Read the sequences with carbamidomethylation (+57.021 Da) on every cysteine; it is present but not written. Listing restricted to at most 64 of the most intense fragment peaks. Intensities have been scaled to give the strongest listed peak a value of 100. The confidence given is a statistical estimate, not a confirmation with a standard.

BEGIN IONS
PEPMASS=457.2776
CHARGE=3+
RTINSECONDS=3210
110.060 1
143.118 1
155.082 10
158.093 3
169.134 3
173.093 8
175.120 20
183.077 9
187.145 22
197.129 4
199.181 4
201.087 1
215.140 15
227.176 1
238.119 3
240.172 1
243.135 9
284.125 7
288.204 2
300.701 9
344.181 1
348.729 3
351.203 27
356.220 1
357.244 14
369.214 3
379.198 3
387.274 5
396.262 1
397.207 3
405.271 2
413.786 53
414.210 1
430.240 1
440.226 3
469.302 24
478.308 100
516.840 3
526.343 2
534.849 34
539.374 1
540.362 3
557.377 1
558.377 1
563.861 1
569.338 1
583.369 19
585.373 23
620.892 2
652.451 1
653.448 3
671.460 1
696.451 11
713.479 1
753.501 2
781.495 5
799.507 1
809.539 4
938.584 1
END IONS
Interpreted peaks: 158.093 = y1-NH3 | 173.093 = a2 | 175.120 = y1 | 183.077 = b2-H2O | 187.145 = internal TL-CO | 197.129 = internal TL-H2O | 199.181 = internal LL-CO | 201.087 = b2 | 215.140 = internal TL | 227.176 = internal LL | 243.135 = internal LE | 284.125 = b3-H2O | 288.204 = y2 | 300.701 = y5++ | 344.181 = internal TLE | 348.729 = y6-NH3++ | 356.220 = internal LEL | 357.244 = y6++ | 387.274 = y3 | 397.207 = b4-H2O | 405.271 = y7-NH3++ | 413.786 = y7++ | 469.302 = y8-H2O++ | 478.308 = y8++ | 526.343 = y4-NH3 | 534.849 = y9++ | 583.369 = y5-NH3 | 585.373 = y10++ | 620.892 = y11++ | 696.451 = y6-NH3 | 713.479 = y6 | 809.539 = y7-NH3 | 938.584 = y8-NH3
Plausible peptides:
1. EATLELLGRVLR: firm, 99%
Modified residues: none | Elemental formula: C60H108N18O18 | Precursor error: +1.5 ppm | Order not fixed by the main ion series: G8-R9

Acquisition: The analysed material came from Homo sapiens. Protein cleavage by trypsin. Fragmentation = HCD.